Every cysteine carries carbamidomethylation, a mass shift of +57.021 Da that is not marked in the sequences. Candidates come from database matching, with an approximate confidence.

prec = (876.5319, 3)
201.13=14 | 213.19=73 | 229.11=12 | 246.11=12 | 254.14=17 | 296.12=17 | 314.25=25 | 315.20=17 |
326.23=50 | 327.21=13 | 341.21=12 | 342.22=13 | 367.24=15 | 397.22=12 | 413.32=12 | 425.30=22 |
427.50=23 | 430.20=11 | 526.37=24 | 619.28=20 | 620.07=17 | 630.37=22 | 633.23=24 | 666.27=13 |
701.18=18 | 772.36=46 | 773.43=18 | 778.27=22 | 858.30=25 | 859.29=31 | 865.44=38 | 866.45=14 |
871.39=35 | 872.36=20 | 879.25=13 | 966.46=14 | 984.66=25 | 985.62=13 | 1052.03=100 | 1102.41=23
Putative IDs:
* IVLVTPPGKDGLLSPGVLVAAAELGIK, probability 90%
PTMs: none
Elemental formula: C122H211N29O34
Mass error: +2.5 ppm
Bonds covered: 10 of 26
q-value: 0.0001
Species: Bacillus subtilis
Matched peaks:
* 1052.03 = y(22)++
* 213.19 = b(2)
* 326.23 = b(3)
* 772.36 = y(8)
* 871.39 = y(9)
* 984.66 = y(10)
* 526.37 = b(5)
* 1102.41 = y(23)++
* 425.30 = b(4)
* 630.37 = y(6)
* 872.36 = y(9) iso1
* 619.28 = y(13)++
* 773.43 = y(8) iso1
* 985.62 = y(10) iso1
* 879.25 = b(18)++
* 430.20 = y(4)

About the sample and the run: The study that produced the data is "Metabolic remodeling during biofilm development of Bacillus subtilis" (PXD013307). Origin (species): Bacillus subtilis subsp. subtilis NCIB 3610 = ATCC 6051 = DSM 10. Cell pellets lysed in 6 M guanidine HCl with heating, methanol precipitation, reduction/alkylation (TCEP/CAA) in urea, overnight trypsin digestion, Strata-X desalting; peptides analysed by nanoLC-MS/MS on Orbitrap instruments. Experimental condition: strain: NCIB 3610; material: pellicle biofilm cells; time: 32 h. The peptides come from proteins digested with trypsin. Which fragmentation method? HCD. Fragment masses are of low resolution, good to about 0.5 m/z.